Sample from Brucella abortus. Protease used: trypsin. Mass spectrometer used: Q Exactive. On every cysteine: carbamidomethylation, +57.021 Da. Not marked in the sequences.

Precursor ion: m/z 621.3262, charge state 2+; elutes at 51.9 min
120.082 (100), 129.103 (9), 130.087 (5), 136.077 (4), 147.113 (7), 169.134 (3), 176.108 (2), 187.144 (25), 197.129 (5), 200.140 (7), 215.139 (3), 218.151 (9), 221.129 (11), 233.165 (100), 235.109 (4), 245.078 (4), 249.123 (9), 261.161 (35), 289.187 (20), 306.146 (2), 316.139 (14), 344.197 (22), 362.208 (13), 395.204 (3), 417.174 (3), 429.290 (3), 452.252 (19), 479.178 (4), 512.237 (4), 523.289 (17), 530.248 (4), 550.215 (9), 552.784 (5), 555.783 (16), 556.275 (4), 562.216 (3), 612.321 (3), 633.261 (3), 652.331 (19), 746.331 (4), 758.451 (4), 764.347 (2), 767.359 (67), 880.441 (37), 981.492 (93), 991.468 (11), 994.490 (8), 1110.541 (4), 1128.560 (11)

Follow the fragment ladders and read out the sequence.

Since the precursor at m/z 621.3262 has charge 2+, its neutral mass is 1240.638 Da.

Start at 19.018 (water plus a proton) and follow the y series from the C-terminus:
y1 147.113: +128.095 = K
y2 218.151: +71.038 = A
y3 289.187: +71.036 = A
y4 452.252: +163.065 = Y
y5 523.289: +71.037 = A
y6 652.331: +129.042 = E
y7 767.359: +115.028 = D
y8 880.441: +113.082 = L/I
y9 981.492: +101.051 = T
y10 1128.560: +147.068 = F
Between the last y ion and the whole peptide (MH+): 113.09 = L/I

Here is the b series, read from the N-terminus and starting from a proton (1.007):
b2 261.161: +260.154 = a gap (could be F + L/I, in either order)
b3 362.208: +101.047 = T

The peptide assignment is LFTIDEAYAAK, for which the calculated mass is 1240.634 Da. The mass differences alone cannot distinguish L from I.

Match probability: 99%
Matched peaks: 120.08: imm. F, 233.17: a2, 981.49: y9, 767.36: y7, 880.44: y8, 261.16: b2, 187.14: int(TI-CO), 344.20: b3-H2O, 289.19: y3, 452.25: y4, 652.33: y6, 523.29: y5, 555.78: y10-H2O(2+), 362.21: b3, 221.13: int(FT-CO), 1128.56: y10, 129.10: y1-H2O, 249.12: int(FT), 218.15: y2, 200.14: y2-H2O, 147.11: y1, 130.09: y1-NH3, 197.13: int(TI-H2O), 479.18: int(DEAY), 136.08: imm. Y, 235.11: int(AY), 556.28: y10-NH3(2+), 245.08: int(DE), 1110.54: y10-H2O, 215.14: int(TI), 612.32: parent-H2O(2+), 306.15: int(AYA)